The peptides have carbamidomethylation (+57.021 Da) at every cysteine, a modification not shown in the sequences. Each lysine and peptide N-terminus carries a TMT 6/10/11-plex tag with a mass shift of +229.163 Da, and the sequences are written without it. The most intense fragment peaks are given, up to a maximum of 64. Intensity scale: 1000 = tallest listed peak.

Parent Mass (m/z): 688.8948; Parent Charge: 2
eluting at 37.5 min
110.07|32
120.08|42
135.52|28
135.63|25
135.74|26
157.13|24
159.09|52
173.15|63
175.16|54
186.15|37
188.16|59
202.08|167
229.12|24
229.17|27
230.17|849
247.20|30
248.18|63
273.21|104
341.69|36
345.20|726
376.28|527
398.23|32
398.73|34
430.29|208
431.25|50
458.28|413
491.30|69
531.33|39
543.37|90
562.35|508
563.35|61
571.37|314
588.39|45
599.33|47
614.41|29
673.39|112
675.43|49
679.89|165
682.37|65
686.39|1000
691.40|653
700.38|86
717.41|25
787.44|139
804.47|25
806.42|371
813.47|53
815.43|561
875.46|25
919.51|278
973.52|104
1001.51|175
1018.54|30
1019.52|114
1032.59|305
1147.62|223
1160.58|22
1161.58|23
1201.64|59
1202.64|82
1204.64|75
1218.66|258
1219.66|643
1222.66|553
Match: DLLDEWK
Posterior probability: 0.99
Mods: only the fixed ones; Precursor error: -0.2 ppm; Cleavages seen: 6 of 6; Order not fixed by the main ion series: none
Fragment matches: 686.39 b4 | 230.17 tag ion | 345.20 b1 | 691.40 y3 | 815.43 b5 | 376.28 y1 | 562.35 y2 | 458.28 b2 | 806.42 y4 | 571.37 b3 | 1032.59 y6 | 919.51 y5 | 430.29 a2 | 1001.51 b6 | 679.89 p-H2O²⁺ | 787.44 a5 | 673.39 y3-H2O | 973.52 a6 | 543.37 a3 | 159.09 immonium W | 229.12 internal-LD

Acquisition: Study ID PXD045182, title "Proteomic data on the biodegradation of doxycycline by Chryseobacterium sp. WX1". Sample origin: Chryseobacterium sp. P567. Conditions of this sample: strain: WX1; material: cells; time: 24 h; medium: doxycycline degradation medium. The peptides come from proteins digested with trypsin. How were the spectra acquired? On Orbitrap Exploris 480, using HCD.